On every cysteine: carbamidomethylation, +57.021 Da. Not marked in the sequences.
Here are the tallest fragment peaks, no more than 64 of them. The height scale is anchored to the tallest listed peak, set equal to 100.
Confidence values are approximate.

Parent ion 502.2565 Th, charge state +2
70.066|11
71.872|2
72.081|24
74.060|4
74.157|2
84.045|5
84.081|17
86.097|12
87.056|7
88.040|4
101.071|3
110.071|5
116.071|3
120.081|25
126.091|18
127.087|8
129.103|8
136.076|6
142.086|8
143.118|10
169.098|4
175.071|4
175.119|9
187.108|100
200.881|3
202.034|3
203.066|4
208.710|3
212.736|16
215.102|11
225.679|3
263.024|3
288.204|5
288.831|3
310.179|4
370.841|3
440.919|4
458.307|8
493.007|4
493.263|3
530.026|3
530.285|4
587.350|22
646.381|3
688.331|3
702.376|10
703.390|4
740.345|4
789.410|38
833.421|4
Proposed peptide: DVSDEK(ac)LR
Confidence: high, 99%
Lower-ranked matches: none close
PTMs: acetylation on K6
Elemental formula: C41H70N12O17
Theoretical neutral mass: 1002.4982 Da
Mass error: +0.3 ppm
Intensity explained: 60%
Bond coverage: 6 of 7
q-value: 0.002
Taxon: Mus musculus
Precursor neutral mass: 1002.498 Da
Matched peaks:
72.081,imm V
84.045,imm E-H2O
86.097,imm L/I
88.040,a1+
126.091,imm K(ac)-NH3
143.118,imm K(ac)
175.071,internal-SD-CO
175.119,y1+
187.108,a2+
203.066,internal-SD
215.102,b2+
288.204,y2+
458.307,y3+
587.350,y4+
702.376,y5+
789.410,y6+

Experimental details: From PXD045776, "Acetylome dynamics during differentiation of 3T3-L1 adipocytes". The sample analysed here came from Mus musculus. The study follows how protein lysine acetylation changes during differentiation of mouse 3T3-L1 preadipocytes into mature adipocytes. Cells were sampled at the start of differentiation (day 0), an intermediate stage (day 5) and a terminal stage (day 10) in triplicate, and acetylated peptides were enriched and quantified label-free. Digestion protease: trypsin. Run on Q Exactive HF.